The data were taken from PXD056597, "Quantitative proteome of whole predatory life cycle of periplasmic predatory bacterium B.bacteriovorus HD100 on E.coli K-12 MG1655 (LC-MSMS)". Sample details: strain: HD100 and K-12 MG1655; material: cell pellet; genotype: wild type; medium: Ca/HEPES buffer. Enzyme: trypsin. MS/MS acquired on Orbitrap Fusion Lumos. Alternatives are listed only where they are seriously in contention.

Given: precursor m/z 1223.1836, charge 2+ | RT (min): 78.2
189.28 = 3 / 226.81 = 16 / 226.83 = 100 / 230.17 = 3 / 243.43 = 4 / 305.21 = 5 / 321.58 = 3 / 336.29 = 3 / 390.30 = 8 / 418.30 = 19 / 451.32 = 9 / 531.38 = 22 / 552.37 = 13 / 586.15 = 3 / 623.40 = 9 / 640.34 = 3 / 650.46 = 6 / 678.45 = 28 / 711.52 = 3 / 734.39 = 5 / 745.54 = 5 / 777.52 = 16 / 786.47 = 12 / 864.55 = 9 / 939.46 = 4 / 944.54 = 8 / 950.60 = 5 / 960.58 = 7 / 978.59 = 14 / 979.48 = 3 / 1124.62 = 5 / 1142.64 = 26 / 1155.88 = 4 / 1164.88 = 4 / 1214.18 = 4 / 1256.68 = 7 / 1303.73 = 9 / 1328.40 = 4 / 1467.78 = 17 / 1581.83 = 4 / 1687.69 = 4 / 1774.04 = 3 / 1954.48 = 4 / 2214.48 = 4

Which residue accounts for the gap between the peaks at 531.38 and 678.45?
Observed 147.07, residue mass 147.07, matched to phenylalanine (F).

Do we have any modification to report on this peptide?
Yes, the peptide bears a TMTpro tag on the N-terminus and a TMTpro tag on K17.

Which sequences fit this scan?
1) (tmtpro)-LIFVSNPNNPTGTYATK(tmtpro): 99%

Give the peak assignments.
678.45 (b3) | 1142.64 (y8) | 531.38 (b2) | 418.30 (b1) | 1467.78 (y11) | 777.52 (b4) | 978.59 (b6) | 552.37 (y2) | 786.47 (y4) | 864.55 (b5) | 623.40 (y3) | 451.32 (y1) | 1303.73 (b9) | 944.54 (y6) | 390.30 (a1) | 960.58 (b6-H2O) | 1256.68 (y9) | 650.46 (a3) | 734.39 (y11++) | 950.60 (a6) | 1124.62 (y8-H2O) | 305.21 (whole tag) | 1214.18 (prec-H2O++) | 1581.83 (y12)

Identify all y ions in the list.
y1, y2, y3, y4, y6, y8, y9, y11 and y12.

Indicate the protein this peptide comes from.
Histidinol-phosphate aminotransferase (hisC, P60998), residues 159 to 175.

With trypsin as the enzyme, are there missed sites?
It has none.